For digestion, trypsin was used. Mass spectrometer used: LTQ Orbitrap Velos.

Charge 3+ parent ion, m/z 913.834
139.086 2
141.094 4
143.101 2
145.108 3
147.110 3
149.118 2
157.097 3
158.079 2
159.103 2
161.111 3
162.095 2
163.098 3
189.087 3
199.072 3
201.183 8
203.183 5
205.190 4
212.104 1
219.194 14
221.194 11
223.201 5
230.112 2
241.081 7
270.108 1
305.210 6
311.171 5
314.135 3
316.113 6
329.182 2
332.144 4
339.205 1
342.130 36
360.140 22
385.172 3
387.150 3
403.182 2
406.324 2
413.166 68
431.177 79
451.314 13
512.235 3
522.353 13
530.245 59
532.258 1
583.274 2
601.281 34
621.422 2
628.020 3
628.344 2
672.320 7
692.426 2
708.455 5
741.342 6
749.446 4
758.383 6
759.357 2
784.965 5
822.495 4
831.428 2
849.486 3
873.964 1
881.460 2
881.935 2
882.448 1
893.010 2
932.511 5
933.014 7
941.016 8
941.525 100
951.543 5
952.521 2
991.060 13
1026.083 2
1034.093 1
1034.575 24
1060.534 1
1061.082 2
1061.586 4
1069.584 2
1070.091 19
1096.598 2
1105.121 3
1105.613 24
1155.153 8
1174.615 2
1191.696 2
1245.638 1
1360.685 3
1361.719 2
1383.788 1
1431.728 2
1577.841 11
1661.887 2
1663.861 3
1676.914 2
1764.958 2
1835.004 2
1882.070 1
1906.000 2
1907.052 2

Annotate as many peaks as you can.
y_1 (451.314), y_2 (522.353), y_3 (621.422), y_4 (708.455), y_5 (822.495), y_6 (951.543), y_7^2 (692.426), y_8^2 (749.446), y_9^2 (784.965), y_10^2 (849.486), y_11^2 (893.010), y_12 (1882.070), y_12^2 (941.525), y_13^2 (991.060), y_14^2 (1034.575), y_15^2 (1070.091), y_16^2 (1105.613), y_17^2 (1155.153), b_3 (360.140), b_4 (431.177), b_5 (530.245), b_6 (601.281), b_7 (672.320), b_8 (759.357), y_12-H2O^2 (932.511), y_12-NH3^2 (933.014), y_15-H2O^2 (1061.082), y_15-NH3^2 (1061.586), y_16-H2O^2 (1096.598), b_2-H2O (241.081), b_3-H2O (342.130), b_4-H2O (413.166), b_5-H2O (512.235), b_6-H2O (583.274), b_8-H2O (741.342), a_3 (332.144), a_4 (403.182), int(AAS-H2O) (212.104), int(AAS) (230.112), int(PSE) (314.135), int(VAAS) (329.182), int(PSEA) (385.172), whole tag (305.210)

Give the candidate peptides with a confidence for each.
(+42.01)-TDTAVAASVPSEANK(+304.21)ENSVAK(+304.21)
Conf.: 90%
Alternative assignments: none

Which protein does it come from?
AAA family ATPase (PTTT1_LOCUS36544, A0A8J9X5X1), residues 2 to 22.

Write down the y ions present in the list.
y1, y2, y3, y4, y5, y6, y7, y8, y9, y10, y11, y12, y13, y14, y15, y16 and y17.